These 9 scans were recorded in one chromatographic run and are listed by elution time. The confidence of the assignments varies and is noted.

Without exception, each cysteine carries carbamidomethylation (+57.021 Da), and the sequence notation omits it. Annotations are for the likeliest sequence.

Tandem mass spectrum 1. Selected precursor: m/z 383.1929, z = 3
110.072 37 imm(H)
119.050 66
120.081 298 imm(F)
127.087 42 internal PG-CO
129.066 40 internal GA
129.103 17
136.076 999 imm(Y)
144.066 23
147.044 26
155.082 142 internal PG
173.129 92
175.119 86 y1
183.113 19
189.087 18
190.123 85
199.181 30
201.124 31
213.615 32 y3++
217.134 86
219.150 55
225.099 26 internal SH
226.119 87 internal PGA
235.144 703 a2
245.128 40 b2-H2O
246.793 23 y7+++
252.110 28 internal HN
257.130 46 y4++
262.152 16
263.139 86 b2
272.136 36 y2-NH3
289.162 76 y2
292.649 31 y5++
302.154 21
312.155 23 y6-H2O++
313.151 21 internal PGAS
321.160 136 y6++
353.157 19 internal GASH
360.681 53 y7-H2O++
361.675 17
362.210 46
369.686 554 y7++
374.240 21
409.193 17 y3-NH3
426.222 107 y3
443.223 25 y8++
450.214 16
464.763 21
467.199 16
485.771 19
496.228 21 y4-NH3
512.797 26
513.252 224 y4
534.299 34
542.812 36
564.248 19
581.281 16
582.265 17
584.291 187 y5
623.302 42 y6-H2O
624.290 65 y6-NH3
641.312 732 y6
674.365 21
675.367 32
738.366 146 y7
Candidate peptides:
  YVFPGASHNR, confident, 99%
Modifications: none
Monoisotopic mass: 1146.5570 Da
Share of listed intensity explained: 85%

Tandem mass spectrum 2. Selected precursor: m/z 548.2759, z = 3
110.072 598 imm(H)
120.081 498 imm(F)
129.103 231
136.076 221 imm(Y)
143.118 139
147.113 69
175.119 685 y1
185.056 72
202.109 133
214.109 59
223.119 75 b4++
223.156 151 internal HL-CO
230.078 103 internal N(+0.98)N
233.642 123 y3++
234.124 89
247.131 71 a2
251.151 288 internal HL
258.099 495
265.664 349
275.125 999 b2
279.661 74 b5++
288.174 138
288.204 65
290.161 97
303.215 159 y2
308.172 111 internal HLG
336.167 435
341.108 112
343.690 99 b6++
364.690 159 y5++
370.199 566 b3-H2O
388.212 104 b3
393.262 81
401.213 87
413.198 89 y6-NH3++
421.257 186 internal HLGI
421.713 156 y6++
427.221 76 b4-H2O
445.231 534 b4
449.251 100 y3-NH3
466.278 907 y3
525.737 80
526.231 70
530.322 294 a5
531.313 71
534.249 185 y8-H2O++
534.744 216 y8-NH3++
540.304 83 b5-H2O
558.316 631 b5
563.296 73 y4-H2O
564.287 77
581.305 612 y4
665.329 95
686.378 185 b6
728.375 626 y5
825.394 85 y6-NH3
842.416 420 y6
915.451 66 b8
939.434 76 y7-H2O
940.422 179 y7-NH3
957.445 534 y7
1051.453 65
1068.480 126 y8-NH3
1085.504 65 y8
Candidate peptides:
  HHLGIQN(+0.98)NFDYKR, confident, 99%
Modifications: deamidation on N7
Monoisotopic mass: 1641.8012 Da
Share of listed intensity explained: 79%

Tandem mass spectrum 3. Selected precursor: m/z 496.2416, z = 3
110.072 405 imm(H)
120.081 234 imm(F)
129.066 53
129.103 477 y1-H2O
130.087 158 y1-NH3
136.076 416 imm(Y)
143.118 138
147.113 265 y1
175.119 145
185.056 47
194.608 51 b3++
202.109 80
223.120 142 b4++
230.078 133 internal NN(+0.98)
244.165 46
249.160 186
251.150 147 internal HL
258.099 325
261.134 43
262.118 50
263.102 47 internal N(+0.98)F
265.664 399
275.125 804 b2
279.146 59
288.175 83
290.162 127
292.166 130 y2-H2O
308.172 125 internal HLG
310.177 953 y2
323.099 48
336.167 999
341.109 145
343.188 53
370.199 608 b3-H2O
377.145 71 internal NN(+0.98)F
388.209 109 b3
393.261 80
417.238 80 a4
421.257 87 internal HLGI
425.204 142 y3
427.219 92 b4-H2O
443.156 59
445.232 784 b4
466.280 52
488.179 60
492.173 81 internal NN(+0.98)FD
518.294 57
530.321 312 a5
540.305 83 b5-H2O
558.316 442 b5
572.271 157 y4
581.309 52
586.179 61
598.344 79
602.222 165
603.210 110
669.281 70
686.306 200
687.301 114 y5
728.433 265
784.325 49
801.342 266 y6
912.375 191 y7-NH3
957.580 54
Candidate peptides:
  HHLGIQNN(+0.98)FDYK, likely, 70%
  HHLGIQN(+0.98)NFDYK, unlikely, 30%

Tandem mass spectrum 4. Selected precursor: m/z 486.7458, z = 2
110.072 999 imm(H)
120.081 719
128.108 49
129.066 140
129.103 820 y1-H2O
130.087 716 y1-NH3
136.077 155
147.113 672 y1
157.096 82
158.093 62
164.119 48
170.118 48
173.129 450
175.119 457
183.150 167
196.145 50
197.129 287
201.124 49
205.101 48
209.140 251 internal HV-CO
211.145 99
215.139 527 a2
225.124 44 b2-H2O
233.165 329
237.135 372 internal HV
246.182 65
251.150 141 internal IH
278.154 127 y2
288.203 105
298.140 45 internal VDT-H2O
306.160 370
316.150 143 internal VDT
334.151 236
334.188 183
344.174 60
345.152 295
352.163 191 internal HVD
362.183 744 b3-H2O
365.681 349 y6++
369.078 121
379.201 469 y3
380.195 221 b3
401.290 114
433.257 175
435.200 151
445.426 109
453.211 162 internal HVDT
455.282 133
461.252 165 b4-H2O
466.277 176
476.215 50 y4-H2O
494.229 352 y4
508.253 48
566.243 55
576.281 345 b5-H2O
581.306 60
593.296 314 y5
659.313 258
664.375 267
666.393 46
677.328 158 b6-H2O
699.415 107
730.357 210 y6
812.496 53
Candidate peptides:
  Q(+0.98)IHVDTMK, confident, 99%
Modifications: deamidation on Q1
Monoisotopic mass: 971.4746 Da
Share of listed intensity explained: 57%

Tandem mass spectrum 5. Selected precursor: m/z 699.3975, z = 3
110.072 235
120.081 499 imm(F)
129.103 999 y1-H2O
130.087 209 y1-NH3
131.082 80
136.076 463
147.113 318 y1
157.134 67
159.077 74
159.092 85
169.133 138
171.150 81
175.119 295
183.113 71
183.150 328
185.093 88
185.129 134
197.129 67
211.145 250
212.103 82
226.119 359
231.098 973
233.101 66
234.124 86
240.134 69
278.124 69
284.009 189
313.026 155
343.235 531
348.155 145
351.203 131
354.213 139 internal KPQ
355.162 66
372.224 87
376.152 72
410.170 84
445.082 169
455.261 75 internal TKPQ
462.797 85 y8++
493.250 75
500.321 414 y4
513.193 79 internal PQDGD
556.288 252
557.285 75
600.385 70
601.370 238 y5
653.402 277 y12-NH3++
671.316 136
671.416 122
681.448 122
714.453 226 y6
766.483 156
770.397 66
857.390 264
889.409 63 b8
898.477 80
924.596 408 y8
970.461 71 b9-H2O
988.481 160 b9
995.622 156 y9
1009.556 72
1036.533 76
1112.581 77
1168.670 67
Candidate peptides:
  FTKPQDGDVIAPLITPQKK, probable, 90%
Modifications: none
Monoisotopic mass: 2095.1677 Da
Share of listed intensity explained: 37%

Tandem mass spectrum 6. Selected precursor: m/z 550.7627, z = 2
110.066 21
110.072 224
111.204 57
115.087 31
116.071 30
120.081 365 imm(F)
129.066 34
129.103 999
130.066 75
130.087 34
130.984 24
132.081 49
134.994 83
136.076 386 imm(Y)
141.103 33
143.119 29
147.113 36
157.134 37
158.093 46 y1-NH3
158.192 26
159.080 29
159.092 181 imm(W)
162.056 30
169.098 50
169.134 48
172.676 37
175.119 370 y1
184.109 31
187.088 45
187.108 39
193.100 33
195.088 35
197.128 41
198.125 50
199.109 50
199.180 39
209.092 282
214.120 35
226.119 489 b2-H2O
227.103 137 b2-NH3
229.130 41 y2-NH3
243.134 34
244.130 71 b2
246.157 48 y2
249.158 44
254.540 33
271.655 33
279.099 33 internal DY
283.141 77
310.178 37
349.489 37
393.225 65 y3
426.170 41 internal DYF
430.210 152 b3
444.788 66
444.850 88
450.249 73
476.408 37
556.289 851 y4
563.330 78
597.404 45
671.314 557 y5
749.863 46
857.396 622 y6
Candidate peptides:
  DKWDYFAR, confident, 99%
Modifications: none
Monoisotopic mass: 1099.5087 Da
Share of listed intensity explained: 57%

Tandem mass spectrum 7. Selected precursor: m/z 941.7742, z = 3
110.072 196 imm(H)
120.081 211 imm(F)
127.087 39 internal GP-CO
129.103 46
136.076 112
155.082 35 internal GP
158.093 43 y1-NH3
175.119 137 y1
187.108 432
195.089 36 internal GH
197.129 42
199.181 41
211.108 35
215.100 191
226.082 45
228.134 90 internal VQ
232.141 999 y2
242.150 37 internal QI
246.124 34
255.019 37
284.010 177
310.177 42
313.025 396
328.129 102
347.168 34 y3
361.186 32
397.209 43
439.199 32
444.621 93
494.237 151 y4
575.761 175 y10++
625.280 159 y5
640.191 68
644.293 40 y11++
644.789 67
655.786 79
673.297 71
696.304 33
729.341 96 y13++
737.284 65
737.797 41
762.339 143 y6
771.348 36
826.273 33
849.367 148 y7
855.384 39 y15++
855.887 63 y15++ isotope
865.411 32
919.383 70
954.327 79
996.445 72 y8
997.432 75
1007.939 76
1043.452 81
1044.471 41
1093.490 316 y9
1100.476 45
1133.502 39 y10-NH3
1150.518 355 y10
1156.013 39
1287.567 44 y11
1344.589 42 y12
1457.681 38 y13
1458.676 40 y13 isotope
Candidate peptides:
  VLCVQIAGLCHDLGHGPFSHMFDGR, probable, 90%
Modifications: only the fixed ones
Monoisotopic mass: 2822.3203 Da
Share of listed intensity explained: 56%

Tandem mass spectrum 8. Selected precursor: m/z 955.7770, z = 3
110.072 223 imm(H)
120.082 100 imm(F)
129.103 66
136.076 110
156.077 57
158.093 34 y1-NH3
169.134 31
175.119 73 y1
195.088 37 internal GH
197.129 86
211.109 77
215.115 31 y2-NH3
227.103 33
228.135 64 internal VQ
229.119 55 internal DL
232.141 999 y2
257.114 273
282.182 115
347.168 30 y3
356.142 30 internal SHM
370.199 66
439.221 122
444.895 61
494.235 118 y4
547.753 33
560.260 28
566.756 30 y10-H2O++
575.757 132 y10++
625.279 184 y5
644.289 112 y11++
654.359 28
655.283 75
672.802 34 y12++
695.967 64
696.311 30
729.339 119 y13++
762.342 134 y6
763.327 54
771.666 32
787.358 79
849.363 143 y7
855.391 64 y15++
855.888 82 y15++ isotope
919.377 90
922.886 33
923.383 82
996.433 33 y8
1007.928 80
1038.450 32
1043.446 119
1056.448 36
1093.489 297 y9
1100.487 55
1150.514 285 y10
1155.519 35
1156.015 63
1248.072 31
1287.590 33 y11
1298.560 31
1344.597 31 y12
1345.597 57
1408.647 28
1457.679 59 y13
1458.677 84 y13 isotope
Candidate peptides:
  (+42.01)-VLCVQIAGLCHDLGHGPFSHMFDGR, probable, 90%
Modifications: acetylation on the N-terminus
Monoisotopic mass: 2864.3309 Da
Share of listed intensity explained: 61%

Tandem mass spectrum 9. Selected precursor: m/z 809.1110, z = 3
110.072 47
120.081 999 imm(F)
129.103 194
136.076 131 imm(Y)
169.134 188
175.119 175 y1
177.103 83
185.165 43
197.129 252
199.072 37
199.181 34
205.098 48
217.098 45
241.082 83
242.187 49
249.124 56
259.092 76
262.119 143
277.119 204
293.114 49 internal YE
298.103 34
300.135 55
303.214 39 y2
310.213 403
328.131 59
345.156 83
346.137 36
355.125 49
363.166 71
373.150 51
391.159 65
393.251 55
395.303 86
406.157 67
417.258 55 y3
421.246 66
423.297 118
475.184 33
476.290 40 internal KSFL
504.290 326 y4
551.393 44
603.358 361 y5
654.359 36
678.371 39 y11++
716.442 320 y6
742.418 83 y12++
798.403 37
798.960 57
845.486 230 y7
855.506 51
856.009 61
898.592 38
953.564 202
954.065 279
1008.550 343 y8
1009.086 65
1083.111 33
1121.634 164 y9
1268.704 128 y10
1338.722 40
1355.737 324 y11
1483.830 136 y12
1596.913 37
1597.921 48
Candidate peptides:
  PYKGRPENKSFLYEIVSNKR, probable, 90%
Modifications: none
Monoisotopic mass: 2424.2914 Da
Share of listed intensity explained: 50%

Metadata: The biological source of the sample is Homo sapiens. Spectra were acquired by HCD fragmentation.